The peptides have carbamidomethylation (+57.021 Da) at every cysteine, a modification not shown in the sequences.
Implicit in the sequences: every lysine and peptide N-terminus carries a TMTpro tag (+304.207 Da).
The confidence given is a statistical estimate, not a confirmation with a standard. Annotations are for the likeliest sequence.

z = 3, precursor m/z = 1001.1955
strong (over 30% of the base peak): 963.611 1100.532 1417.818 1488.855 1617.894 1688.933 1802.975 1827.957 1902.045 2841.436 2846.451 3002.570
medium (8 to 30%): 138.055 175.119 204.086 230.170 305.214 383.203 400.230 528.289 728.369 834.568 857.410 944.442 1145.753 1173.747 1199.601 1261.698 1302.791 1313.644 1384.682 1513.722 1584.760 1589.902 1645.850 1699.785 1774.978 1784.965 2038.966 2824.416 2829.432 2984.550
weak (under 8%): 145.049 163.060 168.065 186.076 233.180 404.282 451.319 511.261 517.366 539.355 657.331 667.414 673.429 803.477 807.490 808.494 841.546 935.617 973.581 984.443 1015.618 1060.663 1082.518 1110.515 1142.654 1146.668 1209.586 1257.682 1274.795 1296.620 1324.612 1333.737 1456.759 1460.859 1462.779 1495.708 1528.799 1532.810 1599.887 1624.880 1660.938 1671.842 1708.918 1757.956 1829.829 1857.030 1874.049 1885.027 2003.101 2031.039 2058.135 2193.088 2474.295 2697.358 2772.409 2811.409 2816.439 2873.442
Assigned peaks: 175.119 (y1), 400.230 (y3), 528.289 (y4), 657.331 (y5), 728.369 (y6), 857.410 (y7), 944.442 (y8), 1100.532 (y10), 1199.601 (y11), 1313.644 (y12), 1384.682 (y13), 1513.722 (y14), 1584.760 (y15), 1699.785 (y16), 2038.966 (y19), 834.568 (b2), 963.611 (b3), 1060.663 (b4), 1173.747 (b5), 1302.791 (b6), 1417.818 (b7), 1488.855 (b8), 1617.894 (b9), 1688.933 (b10), 1802.975 (b11), 1902.045 (b12), 2058.135 (b14), 2474.295 (b18), 383.203 (y3-NH3), 511.261 (y4-NH3), 984.443 (y9-NH3), 1082.518 (y10-H2O), 1296.620 (y12-NH3), 1495.708 (y14-H2O), 1599.887 (b9-H2O), 1784.965 (b11-H2O), 1885.027 (b12-NH3), 935.617 (a3), 1145.753 (a5), 1274.795 (a6), 1460.859 (a8), 1589.902 (a9), 1660.938 (a10), 1774.978 (a11), 1874.049 (a12), 305.214 (cleaved tag)
Peptide candidates: {"PKEPLEDAEANVVGSEAEQPQR": "99%"}
Modified residues: only the fixed ones
Molecular formula: C116[13C]14H211N31[15N]4O45
Precursor mass error: -0.1 ppm
Explained intensity: 64%
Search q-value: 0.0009
Protein: Neurabin-1 (Ppp1r9a, O35867)
Position in protein: 340-361
Species: Rattus norvegicus
Precursor neutral mass: 3000.565 Da
Residues the ladder does not order: P1-K2, V13-G14, P20-Q21

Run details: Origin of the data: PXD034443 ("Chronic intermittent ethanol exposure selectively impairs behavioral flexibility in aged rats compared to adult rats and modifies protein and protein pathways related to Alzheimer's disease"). Derived from Rattus norvegicus. Young adult (8 weeks) and aged (70 weeks) rats received ethanol or water by gavage every other day ten times, then were tested for spatial memory and behavioral flexibility. Hippocampal proteomes and phosphoproteomes were compared between ethanol- and water-treated rats within each age group using TMTpro multiplexing, with one plex per age group fractionated into many runs. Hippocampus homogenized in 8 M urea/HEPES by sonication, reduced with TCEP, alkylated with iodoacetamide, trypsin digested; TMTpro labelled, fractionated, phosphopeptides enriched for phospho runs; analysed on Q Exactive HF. Experimental condition: material: hippocampus; time: young adult (8 weeks old at start); tmt mix: ethanol gavage and water gavage rats; fraction: 16. The digest was prepared with trypsin. Instrument: Q Exactive HF.